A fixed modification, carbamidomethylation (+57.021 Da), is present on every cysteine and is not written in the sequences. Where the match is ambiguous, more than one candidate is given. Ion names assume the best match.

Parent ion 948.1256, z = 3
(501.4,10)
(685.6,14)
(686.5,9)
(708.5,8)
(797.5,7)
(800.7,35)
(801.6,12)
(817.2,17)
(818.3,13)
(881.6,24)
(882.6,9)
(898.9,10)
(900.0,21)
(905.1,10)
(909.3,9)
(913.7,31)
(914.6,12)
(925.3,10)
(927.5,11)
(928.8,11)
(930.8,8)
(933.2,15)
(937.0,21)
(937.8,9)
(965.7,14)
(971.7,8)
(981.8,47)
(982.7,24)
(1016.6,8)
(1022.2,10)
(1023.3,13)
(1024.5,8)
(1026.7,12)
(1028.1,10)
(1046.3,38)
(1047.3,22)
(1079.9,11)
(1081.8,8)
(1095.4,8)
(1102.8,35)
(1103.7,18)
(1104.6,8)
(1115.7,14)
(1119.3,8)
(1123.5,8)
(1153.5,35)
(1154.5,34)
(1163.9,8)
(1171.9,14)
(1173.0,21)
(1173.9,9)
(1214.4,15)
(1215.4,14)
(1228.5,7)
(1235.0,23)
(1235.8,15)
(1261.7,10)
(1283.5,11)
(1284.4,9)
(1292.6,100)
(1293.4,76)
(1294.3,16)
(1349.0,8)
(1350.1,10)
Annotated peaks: y4 501.4, y6 +AL 685.6, y7 +D 800.7, y8 +L 913.7, y9 +L 1026.7, y14 2+ 817.2, y17 2+ +AEE 981.8, y18 2+ +E 1046.3, y19 2+ +L 1102.8, y20 2+ +T 1153.5, y21 2+ +Y 1235.0, b9 1081.8, b15 2+ 909.3, b16 2+ +L 965.7, b17 2+ +L 1022.2, b18 2+ +D 1079.9, b20 2+ +AL 1171.9, b21 2+ +I 1228.5, b23 2+ +QL 1349.0, y15 2+ or b7 881.6, b22-H2O 2+ or y22-H2O 2+ 1283.5, y22 2+ or b22 2+ 1292.6, y7 iso1 801.6, y8 iso1 914.6
Plausible peptides:
- MQDYTLEAEEGRDMM(+15.99)LLDALIQLK | 75%
- MQDYTLEAEEGRDM(+15.99)MLLDALIQLK | 20%
The doubt is over which residue is modified.
Observed mass: 2841.355 Da

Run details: Protease for the digest: trypsin. Fragmentation: CID; instrument: LTQ Orbitrap Elite. Expect fragment mass errors of up to 0.5 m/z.